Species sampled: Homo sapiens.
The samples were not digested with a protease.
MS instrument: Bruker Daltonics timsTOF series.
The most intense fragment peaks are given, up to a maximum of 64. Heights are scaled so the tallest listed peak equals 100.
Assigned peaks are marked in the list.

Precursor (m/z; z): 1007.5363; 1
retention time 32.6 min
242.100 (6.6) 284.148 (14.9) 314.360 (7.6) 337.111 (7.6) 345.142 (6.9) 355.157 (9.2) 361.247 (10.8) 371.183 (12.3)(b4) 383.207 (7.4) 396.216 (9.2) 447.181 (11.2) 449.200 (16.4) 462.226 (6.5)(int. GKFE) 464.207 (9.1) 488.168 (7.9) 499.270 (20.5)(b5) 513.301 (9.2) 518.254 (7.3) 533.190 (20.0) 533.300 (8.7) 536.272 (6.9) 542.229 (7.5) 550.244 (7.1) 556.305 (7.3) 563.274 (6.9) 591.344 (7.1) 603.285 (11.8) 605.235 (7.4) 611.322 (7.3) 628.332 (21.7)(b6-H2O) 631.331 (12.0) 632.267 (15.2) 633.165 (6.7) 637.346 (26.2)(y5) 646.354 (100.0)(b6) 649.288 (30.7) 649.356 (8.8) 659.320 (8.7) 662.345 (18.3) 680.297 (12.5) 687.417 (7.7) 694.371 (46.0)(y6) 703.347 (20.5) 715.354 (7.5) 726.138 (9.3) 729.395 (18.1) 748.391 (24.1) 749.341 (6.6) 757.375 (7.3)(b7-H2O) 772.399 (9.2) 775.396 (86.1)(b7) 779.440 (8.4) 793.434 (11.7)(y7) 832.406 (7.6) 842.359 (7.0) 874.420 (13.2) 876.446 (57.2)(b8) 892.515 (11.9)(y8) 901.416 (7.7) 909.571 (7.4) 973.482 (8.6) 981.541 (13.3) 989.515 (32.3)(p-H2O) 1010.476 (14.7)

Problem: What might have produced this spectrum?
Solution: DVVGKFETL [high]

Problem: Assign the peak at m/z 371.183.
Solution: m/z 371.183 is identified as b4, representing the first 4 residues (DVVG), charge 1+.

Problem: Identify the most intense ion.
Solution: m/z 646.354: b6, the first 6 residues (DVVGKF), charge 1+.

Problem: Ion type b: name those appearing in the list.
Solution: b4, b5, b6, b7 and b8.

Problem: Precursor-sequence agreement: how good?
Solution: Theoretical m/z = 1007.5408, thus error = -4.5 ppm.